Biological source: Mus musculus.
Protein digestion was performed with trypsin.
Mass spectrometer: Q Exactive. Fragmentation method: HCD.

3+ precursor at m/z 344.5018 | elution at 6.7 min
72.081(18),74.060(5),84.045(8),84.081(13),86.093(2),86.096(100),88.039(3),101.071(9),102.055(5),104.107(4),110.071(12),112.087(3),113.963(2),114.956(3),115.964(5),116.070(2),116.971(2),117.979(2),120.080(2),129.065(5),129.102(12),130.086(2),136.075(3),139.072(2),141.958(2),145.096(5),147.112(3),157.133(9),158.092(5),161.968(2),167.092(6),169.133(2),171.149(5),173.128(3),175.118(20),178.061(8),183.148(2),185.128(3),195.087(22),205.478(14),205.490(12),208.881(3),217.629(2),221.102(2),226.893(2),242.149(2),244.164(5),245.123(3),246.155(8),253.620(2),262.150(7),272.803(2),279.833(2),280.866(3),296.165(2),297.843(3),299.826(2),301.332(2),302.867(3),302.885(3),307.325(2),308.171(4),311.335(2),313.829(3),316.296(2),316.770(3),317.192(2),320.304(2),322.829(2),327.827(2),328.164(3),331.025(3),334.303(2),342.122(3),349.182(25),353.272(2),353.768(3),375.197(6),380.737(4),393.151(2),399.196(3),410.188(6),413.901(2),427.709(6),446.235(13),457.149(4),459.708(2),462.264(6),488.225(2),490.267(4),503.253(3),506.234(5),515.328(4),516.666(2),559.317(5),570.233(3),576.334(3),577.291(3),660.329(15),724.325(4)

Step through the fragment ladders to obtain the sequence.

A precursor at m/z 344.5018 with charge 3+ means a neutral mass of 1030.484 Da.

Starting from water plus a proton (19.018), the y series reads from the C-terminus:
y1 175.118: +156.100 = R
y2 262.150: +87.032 = S
y3 349.182: +87.032 = S
y4 462.264: +113.082 = L/I
y5 577.291: +115.027 = D
y6 724.325: +147.034 = M(+15.99)
Going from the last y ion to the whole peptide (MH+): 307.17 = a stretch that the mass alone does not identify

The b ladder begins at 1.007 (a proton) and is read from the N-terminus:
b? 308.171: +307.164 = a stretch that the mass alone does not identify
b? 570.233: +262.062 = possibly D + M(+15.99), or M + M (order not shown)

These singly charged ions give only part of the sequence: [307.164 Da]M[Oxidation]DLSSR. Any L could be I.

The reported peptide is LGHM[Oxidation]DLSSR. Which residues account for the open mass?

307.164: LGH, 307.164 by calculation
Its calculated mass is 1030.487 Da, and the precursor gives 1030.484.

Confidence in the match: 99%
Fragment matches: imm(L/I) = 86.096, imm(D) = 88.039, imm(H) = 110.071, imm(R-NH3) = 112.087, y1-NH3 = 158.092, y1 = 175.118, y2-NH3 = 245.123, y2 = 262.150, b3 = 308.171, internal-GHM[Oxidation] = 342.122, y3 = 349.182, y8-CH4SO++ = 427.709, internal-GHM[Oxidation]D = 457.149, y8++ = 459.708, y4 = 462.264, b5-CH4SO = 506.234, b5 = 570.233, y5 = 577.291, y6-CH4SO = 660.329, y6 = 724.325